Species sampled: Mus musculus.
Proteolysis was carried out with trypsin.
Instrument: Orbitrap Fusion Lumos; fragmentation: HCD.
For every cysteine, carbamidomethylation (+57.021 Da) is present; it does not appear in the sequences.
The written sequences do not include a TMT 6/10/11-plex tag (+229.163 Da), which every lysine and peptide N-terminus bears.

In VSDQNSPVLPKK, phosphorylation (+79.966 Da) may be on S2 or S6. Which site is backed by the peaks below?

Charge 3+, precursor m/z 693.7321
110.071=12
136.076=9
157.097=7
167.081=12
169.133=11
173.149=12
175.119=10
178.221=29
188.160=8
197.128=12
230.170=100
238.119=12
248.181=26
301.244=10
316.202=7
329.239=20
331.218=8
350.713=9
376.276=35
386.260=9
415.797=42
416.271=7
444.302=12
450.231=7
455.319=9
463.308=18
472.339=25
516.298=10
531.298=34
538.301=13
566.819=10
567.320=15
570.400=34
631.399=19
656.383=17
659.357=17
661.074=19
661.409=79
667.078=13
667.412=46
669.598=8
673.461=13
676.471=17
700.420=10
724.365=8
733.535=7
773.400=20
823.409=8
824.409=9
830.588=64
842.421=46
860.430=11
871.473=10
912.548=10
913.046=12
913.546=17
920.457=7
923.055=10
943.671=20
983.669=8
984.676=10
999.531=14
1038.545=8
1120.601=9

The modified residue is S6: VSDQNS[Phospho]PVLPKK. Agreement with b3 at 531.298, b4 at 659.357 and b5 at 773.400 is found for S6 but not for S2.

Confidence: near certain, 99%
Fragment matches: [(230.170, "intact tag"), (301.244, "a1"), (329.239, "b1"), (376.276, "y1"), (415.797, "y3^2"), (416.271, "b2"), (472.339, "y4^2"), (531.298, "b3"), (570.400, "y6^2"), (659.357, "b4"), (661.074, "precursor-H3PO4^3"), (733.535, "y2"), (773.400, "b5"), (830.588, "y3"), (842.421, "b6-H3PO4"), (943.671, "y4"), (1038.545, "b8-H3PO4")]